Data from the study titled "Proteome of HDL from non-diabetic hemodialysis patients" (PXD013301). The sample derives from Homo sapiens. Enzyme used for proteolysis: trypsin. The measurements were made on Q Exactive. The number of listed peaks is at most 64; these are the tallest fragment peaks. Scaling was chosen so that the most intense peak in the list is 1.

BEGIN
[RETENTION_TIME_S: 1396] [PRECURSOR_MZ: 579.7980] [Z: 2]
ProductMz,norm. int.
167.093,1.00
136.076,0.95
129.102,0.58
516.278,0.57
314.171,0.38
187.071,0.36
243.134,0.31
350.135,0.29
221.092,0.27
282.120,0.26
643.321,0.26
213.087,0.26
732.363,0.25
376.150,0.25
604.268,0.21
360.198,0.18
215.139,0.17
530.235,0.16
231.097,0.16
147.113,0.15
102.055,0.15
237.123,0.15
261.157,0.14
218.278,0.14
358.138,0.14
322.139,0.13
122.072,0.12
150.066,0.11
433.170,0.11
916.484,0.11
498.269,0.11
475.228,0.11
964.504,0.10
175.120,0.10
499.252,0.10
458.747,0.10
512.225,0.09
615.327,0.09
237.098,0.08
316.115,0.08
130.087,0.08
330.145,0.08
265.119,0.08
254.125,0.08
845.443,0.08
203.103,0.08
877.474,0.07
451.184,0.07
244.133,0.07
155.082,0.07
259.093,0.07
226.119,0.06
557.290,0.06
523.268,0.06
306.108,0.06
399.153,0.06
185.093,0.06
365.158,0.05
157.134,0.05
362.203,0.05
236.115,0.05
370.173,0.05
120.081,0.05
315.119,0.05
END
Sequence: [+57.0215]-HSTFIPGTNK
Certainty: 55%
Other possibilities: H[+57.0215]STFIPGTNK, 35%
Source protein: Apolipoprotein(a) (LPA, P08519)
Position in protein: 1752-1761
Organism: Homo sapiens
Ion assignments (best match): 120.081 is immonium F, 129.102 is y1-H2O, 130.087 is y1-NH3, 147.113 is y1, 167.093 is a1, 254.125 is a2, 261.157 is y2, 282.120 is b2, 362.203 is y3, 365.158 is b3-H2O, 370.173 is internal PGTN, 498.269 is y5-H2O, 499.252 is y5-NH3, 512.225 is b4-H2O, 516.278 is y5, 530.235 is b4, 615.327 is a5, 643.321 is b5, 877.474 is y8, 964.504 is y9